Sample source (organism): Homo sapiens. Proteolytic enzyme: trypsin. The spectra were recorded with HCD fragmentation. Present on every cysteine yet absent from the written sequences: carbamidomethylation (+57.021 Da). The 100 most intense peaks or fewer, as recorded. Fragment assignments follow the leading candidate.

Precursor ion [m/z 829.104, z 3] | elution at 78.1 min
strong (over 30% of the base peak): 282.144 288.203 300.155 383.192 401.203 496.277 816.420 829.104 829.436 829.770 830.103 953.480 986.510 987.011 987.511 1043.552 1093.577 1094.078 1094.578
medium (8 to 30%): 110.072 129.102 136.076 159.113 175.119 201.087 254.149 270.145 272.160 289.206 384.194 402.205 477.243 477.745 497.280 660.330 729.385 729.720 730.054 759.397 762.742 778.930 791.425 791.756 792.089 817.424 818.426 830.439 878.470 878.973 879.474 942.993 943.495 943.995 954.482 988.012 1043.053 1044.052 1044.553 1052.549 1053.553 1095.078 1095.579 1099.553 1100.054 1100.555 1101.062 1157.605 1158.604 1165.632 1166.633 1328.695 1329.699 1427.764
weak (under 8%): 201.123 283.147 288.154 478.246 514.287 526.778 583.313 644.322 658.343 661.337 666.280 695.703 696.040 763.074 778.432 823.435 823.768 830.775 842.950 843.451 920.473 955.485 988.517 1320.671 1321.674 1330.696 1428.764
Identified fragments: 175.119 (y1 +R), 288.203 (y2 +L), 660.330 (y5 +QED), 759.397 (y6 +V), 816.420 (y7 +G), 953.480 (y8 +H), 477.243 (y8++), 1052.549 (y9 +V), 526.778 (y9++), 1165.632 (y10 +I), 1328.695 (y11 +Y), 1427.764 (y12 +V), 778.432 (y13++ +K), 842.950 (y14++ +E), 878.470 (y15++ +A), 942.993 (y16++ +E), 986.510 (y17++ +S), 1043.053 (y18++ +L), 1093.577 (y19++ +T), 729.385 (y19+++), 791.425 (y21+++ +SV), 201.087 (b2 +(ac)-AS), 300.155 (b3 +V), 401.203 (b4 +T), 514.287 (b5 +L), 1157.605 (b11), 1320.671 (b12 +Y), 1099.553 (b20++), 282.144 (b3-H2O), 383.192 (b4-H2O), 496.277 (b5-H2O), 272.160 (a3), 829.104 (prec+++), 201.123 (int. VT), 270.145 (int. SVT-H2O), 288.154 (int. SVT), 110.072 (H immonium), 136.076 (Y immonium), 283.147 (b3-H2O isotope), 289.206 (y2 isotope), 384.194 (b4-H2O isotope), 402.205 (b4 isotope), 477.745 (y8++ isotope), 478.246 (y8++ 2nd isotope), 497.280 (b5-H2O isotope), 661.337 (y5 isotope), 729.720 (y19+++ isotope), 730.054 (y19+++ 2nd isotope), 778.930 (y13++ isotope), 791.756 (y21+++ isotope), 792.089 (y21+++ 2nd isotope), 817.424 (y7 isotope), 818.426 (y7 2nd isotope), 829.436 (prec+++ isotope), 829.770 (prec+++ 2nd isotope), 830.103 (prec+++ 3rd isotope), 843.451 (y14++ isotope), 878.973 (y15++ isotope), 879.474 (y15++ 2nd isotope), 943.495 (y16++ isotope), 943.995 (y16++ 2nd isotope), 954.482 (y8 isotope), 955.485 (y8 2nd isotope), 987.011 (y17++ isotope), 987.511 (y17++ 2nd isotope), 988.012 (y17++ 3rd isotope), 1043.552 (y18++ isotope), 1044.052 (y18++ 2nd isotope), 1044.553 (y18++ 3rd isotope), 1053.553 (y9 isotope), 1094.078 (y19++ isotope), 1094.578 (y19++ 2nd isotope), 1095.078 (y19++ 3rd isotope), 1100.054 (b20++ isotope), 1100.555 (b20++ 2nd isotope), 1101.062 (b20++ 3rd isotope), 1158.604 (b11 isotope), 1166.633 (y10 isotope), 1321.674 (b12 isotope), 1329.699 (y11 isotope), 1330.696 (y11 2nd isotope), 1428.764 (y12 isotope)
Best match: (ac)-ASVTLSEAEKVYIVHGVQEDLR - 99%
Modified residues: acetylation on the N-terminus
Formula: C109H177N29O37
Matched intensity: 93%
Source protein: Exosome complex component RRP42 (EXOSC7, Q15024)
Position in protein: 2-23
Observed mass: 2484.290 Da
Residues the ladder does not order: Q18-D20